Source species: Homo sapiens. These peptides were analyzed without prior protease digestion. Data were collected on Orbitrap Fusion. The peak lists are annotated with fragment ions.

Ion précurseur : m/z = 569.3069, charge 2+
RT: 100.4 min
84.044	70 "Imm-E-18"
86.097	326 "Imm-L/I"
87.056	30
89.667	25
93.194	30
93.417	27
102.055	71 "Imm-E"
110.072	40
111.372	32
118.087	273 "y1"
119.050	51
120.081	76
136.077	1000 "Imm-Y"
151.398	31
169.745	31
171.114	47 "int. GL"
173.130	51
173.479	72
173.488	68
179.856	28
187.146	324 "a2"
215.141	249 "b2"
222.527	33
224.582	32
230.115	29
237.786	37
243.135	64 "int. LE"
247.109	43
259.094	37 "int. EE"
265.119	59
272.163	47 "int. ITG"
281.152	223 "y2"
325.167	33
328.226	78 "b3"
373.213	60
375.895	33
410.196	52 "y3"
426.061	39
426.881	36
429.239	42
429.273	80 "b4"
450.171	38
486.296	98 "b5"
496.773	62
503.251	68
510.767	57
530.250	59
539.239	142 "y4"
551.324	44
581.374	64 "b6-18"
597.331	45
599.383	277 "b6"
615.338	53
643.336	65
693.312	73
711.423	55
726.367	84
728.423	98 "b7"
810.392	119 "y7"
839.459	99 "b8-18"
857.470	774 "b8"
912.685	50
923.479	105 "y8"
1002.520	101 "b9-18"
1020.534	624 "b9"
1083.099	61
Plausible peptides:
- TLITGLEEYV, probability 0.99
PTMs: none; Chemical formula: C52H84N10O18; Mass error: +2.4 ppm; Intensity explained: 74%; Cleavages seen: 8 of 9; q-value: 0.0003; Order not fixed by the main ion series: T1-L2